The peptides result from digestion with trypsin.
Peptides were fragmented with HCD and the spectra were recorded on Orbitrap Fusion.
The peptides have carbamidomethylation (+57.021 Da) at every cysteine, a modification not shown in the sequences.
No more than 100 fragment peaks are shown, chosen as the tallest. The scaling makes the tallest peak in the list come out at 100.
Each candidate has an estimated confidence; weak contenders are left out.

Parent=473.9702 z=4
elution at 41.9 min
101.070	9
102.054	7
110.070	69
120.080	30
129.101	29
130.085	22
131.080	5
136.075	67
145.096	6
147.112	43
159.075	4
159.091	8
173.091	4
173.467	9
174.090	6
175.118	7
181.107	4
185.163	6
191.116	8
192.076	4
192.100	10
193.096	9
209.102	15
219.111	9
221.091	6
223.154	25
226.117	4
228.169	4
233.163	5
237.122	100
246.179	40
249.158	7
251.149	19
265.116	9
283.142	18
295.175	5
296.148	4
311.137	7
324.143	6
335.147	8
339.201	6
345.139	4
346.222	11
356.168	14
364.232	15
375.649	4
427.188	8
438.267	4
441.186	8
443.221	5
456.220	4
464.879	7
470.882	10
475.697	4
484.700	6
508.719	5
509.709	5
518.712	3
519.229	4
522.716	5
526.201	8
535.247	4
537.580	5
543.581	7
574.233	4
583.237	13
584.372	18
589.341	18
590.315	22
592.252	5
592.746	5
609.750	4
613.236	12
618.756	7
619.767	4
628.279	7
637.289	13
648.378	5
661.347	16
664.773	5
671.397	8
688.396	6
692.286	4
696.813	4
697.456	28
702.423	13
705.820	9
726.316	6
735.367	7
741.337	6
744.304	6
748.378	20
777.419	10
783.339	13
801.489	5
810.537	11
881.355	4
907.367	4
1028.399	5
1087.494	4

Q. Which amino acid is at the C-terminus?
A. Lysine, written K.

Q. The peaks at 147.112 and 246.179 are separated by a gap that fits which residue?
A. The difference is 99.067, which corresponds to valine (V), residue mass 99.068.

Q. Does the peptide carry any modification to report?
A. None to report.

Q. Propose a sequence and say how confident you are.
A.
1. TYFAHWSDHSAGSAEVK: 0.99

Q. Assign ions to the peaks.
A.
- imm E, 102.054
- imm H, 110.070
- imm F, 120.080
- y1-H2O, 129.101
- y1-NH3, 130.085
- internal SA-CO, 131.080
- imm Y, 136.075
- y1, 147.112
- internal SA, 159.075
- imm W, 159.091
- internal AH-CO, 181.107
- internal FA-CO, 191.116
- internal AH, 209.102
- internal FA, 219.111
- y2-H2O, 228.169
- a2, 237.122
- y2, 246.179
- b2, 265.116
- internal YF-CO, 283.142
- internal HW-CO, 296.148
- internal YF, 311.137
- internal HW, 324.143
- internal GSAE, 345.139
- internal FAH, 356.168
- y9^2, 443.221
- y13^3, 470.882
- internal YFAH, 519.229
- internal HWSD, 526.201
- y11-H2O^2, 535.247
- y15^3, 543.581
- y6, 590.315
- y12-H2O^2, 628.279
- y12^2, 637.289
- y7, 661.347
- y13-H2O^2, 696.813
- y13^2, 705.820
- y14^2, 741.337
- y8, 748.378
- y11, 1087.494
Likely also present: HIIPQIVK, charge 2, m/z 474.31; its peaks: b2 251.149, b3 364.232, y5 584.372, b5 589.341, y6 697.456, b6 702.423, b7 801.489, y7 810.537